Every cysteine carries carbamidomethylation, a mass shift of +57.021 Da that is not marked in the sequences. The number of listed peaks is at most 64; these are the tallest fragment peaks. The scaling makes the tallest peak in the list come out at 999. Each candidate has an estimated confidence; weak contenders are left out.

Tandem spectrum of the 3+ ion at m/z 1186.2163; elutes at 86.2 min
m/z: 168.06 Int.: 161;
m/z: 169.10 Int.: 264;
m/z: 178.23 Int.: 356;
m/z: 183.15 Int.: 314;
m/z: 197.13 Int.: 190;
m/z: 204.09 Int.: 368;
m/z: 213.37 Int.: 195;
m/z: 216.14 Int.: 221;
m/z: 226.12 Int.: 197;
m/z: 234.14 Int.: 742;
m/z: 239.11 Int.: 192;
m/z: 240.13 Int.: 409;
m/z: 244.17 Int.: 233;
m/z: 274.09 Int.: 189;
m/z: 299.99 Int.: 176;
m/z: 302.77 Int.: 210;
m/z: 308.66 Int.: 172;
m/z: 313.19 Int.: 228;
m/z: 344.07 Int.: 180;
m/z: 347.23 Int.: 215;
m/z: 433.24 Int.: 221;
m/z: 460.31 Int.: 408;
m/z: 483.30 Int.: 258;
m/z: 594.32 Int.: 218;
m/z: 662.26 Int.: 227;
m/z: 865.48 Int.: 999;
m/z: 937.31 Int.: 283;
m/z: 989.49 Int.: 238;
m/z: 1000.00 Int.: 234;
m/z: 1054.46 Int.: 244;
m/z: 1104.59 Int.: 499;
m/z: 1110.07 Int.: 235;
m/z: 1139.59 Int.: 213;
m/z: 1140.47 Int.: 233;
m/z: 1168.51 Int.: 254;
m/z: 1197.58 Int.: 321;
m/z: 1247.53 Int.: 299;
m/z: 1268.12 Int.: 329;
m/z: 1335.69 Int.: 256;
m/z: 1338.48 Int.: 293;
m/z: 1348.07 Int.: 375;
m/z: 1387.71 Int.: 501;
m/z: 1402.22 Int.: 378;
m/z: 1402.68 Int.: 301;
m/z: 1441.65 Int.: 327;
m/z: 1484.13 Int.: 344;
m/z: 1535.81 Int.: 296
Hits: {"KECEN(+0.98)CDCLQGFQLTHSLGGGTGSGMGTLLISK": "very likely, 85%"}
Modified residues: deamidation on N5
Elemental formula: C146H238N42O53S4
Monoisotopic mass: 3555.6102 Da
Error: +4.7 ppm
Explained intensity: 35%
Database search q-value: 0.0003
From protein: Tubulin beta-3 chain (Tubb3, Q9ERD7)
Location: 122-154
Species: Mus musculus
Measured neutral mass: 3555.627 Da
Marked peaks: 216.14 y2-18 | 234.14 y2 | 240.13 b2-18 | 347.23 y3 | 460.31 y4 | 662.26 b5 | 937.31 b7 | 1110.07 y23(2+) | 1168.51 b20(2+) | 1247.53 b22(2+) | 1335.69 y15 | 1338.48 b10 | 1348.07 b25(2+) | 1484.13 b28-17(2+) | 1535.81 y17

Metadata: Sampled organism(s): Mus musculus. Cortex homogenized in ammonium bicarbonate with inhibitors, acetone precipitated, reduced/alkylated (iodoethanol), barocycler trypsin digestion, C18 desalting, PolyMAC phosphopeptide enrichment; nanoLC C18 160-min gradient, Orbitrap Fusion Lumos DDA HCD. Cleavage enzyme: trypsin. Mass spectrometer Orbitrap Fusion Lumos, fragmentation HCD.